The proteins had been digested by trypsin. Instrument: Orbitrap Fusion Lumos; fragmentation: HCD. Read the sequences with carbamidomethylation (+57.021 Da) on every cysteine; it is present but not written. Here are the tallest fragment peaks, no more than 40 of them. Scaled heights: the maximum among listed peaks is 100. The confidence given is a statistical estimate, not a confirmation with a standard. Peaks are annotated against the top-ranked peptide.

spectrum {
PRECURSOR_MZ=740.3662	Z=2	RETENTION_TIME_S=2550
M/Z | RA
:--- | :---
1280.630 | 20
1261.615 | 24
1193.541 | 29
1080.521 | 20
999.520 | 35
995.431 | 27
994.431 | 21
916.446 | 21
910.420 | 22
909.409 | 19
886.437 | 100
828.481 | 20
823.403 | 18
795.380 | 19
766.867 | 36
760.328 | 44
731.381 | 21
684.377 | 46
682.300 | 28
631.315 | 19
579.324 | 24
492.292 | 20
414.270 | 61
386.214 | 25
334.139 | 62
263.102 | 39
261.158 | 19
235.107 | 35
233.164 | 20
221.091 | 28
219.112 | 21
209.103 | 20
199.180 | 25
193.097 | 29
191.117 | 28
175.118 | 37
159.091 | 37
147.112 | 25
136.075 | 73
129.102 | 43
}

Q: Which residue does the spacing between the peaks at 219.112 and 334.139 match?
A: Gap 115.027: aspartate (D), residue mass 115.027.

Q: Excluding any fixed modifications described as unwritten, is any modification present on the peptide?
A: No, none to report.

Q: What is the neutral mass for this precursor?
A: In daltons, 1478.718, from (m/z − 1.00728) × 2.

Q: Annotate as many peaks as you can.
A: 175.118 [y1]; 191.117 [a2]; 219.112 [b2]; 334.139 [b3]; 631.315 [y11++]; 684.377 [y6]; 886.437 [y8]; 999.520 [y9]; 1261.615 [y11]

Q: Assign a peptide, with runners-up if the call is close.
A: AFDFISDHLTSAR, 0.99

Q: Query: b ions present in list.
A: b2 and b3.

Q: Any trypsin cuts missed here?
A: Zero missed sites.

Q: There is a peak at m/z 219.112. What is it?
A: m/z: 219.112 | Ion: b2 | Description: the first 2 residues (AF), charge 1+

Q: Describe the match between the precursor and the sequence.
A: From the calculated m/z, 740.3650, an error of +1.7 ppm follows.